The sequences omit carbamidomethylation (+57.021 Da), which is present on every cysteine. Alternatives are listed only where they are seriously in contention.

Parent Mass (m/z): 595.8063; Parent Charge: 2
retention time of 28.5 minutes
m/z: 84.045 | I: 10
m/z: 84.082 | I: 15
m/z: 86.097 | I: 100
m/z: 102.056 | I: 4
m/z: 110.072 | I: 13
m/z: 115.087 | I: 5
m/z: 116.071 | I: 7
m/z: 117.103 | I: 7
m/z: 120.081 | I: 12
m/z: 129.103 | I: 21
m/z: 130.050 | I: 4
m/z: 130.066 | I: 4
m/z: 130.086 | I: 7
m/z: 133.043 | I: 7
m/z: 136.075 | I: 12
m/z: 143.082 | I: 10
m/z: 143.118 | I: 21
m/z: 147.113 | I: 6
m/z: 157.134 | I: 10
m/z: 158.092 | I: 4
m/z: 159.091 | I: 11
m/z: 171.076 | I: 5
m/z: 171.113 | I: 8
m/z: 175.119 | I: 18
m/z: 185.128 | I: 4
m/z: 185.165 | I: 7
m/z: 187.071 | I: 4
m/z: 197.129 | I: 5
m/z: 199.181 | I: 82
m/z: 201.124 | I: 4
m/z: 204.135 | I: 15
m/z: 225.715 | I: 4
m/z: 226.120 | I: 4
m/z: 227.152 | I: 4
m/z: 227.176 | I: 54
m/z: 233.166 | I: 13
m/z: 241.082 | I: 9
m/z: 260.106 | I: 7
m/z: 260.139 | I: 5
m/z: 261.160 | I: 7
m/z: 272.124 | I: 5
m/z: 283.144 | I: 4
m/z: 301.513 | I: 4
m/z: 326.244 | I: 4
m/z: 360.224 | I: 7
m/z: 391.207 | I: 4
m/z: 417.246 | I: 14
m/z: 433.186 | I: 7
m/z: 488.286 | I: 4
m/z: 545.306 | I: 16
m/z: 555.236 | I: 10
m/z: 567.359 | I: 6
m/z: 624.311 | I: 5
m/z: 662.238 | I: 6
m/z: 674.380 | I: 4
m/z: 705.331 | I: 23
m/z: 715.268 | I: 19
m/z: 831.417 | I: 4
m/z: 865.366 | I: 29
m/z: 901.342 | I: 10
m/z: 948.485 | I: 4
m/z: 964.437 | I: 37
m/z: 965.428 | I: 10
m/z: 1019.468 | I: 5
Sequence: IIVCCGAGGVGK - almost certain, 99%
Monoisotopic mass: 1189.5947 Da | Precursor mass error: +2.8 ppm | Intensity explained: 58%
Interpreted peaks:
imm. K-17	84.082
imm. L/I	86.097
y1-18	129.103
y1-17	130.086
imm. C(cam)	133.043
y1	147.113
a2	199.181
y2	204.135
b2	227.176
internal VC	260.106
b3	326.244
y4	360.224
y5	417.246
y9^2	433.186
y6	488.286
y7	545.306
y8	705.331
y9	865.366
y10	964.437

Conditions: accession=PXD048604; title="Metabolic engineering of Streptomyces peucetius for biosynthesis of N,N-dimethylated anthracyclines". Material from Streptomyces peucetius subsp. caesius was analysed. Biomass lysed in SDS buffer, chloroform-methanol precipitation, RapiGest, DTT/iodoacetamide, trypsin digestion, StageTip C18 desalting; nanoLC (HSS T3 C18) on Q Exactive HF, positive DDA, MaxQuant LFQ. The digesting enzyme was trypsin. Instrument used: Q Exactive HF. Fragmentation used: HCD.